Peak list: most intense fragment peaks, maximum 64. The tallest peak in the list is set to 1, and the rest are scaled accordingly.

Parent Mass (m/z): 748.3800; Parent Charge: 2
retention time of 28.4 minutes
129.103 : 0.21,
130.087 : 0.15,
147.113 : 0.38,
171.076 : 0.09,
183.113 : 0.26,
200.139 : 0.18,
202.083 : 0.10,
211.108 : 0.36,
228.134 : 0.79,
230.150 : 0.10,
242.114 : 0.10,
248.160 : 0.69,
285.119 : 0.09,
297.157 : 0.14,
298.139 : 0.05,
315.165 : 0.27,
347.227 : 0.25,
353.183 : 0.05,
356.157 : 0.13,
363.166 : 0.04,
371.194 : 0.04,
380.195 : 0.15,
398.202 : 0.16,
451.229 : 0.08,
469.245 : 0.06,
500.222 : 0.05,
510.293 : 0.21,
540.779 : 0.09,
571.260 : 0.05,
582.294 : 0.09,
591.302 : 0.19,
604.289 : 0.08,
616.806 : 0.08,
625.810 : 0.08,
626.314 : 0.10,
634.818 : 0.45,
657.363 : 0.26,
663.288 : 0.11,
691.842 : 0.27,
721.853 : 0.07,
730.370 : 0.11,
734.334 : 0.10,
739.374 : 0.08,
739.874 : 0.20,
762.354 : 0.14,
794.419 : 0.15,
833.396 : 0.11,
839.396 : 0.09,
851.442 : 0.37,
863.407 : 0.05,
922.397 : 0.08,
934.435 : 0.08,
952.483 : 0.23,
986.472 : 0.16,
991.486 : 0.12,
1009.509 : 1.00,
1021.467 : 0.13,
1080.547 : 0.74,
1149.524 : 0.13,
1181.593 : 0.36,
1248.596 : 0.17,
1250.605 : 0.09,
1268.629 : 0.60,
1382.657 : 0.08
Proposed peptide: LNSTAGTGHFYVTK, probability 0.99
PTMs: none
Calculated mass: 1494.7467 Da
Error: -0.8 ppm
Bond coverage: 13 of 13
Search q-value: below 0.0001
Source protein: Large ribosomal subunit protein bL33 (rpmG, A1BA12)
Protein's organism: Paracoccus denitrificans
Neutral mass: 1494.745 Da
Stretches of unproven order: none
Peak assignments: 147.113 -> y(1); 248.160 -> y(2); 347.227 -> y(3); 510.293 -> y(4); 657.363 -> y(5); 794.419 -> y(6); 851.442 -> y(7); 952.483 -> y(8); 1009.509 -> y(9); 1080.547 -> y(10); 540.779 -> y(10)++; 1181.593 -> y(11); 591.302 -> y(11)++; 1268.629 -> y(12); 634.818 -> y(12)++; 1382.657 -> y(13); 691.842 -> y(13)++; 228.134 -> b(2); 315.165 -> b(3); 839.396 -> b(9); 986.472 -> b(10); 1149.524 -> b(11); 1248.596 -> b(12); 129.103 -> y(1)-H2O; 130.087 -> y(1)-NH3; 230.150 -> y(2)-H2O; 991.486 -> y(9)-H2O; 582.294 -> y(11)-H2O++; 1250.605 -> y(12)-H2O; 625.810 -> y(12)-H2O++; 626.314 -> y(12)-NH3++; 211.108 -> b(2)-NH3; 297.157 -> b(3)-H2O; 298.139 -> b(3)-NH3; 398.202 -> b(4)-H2O; 469.245 -> b(5)-H2O; 200.139 -> a(2); 739.374 -> parent-H2O++; 739.874 -> parent-NH3++; 202.083 -> int(NS)

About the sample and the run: The sample comes from Paracoccus denitrificans SD1. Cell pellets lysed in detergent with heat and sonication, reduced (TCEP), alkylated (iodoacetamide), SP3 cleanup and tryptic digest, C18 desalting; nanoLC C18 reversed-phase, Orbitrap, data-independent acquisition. Experimental condition: material: cells. Digested with trypsin. The instrument in this experiment was Orbitrap Exploris 480; ions were fragmented by HCD.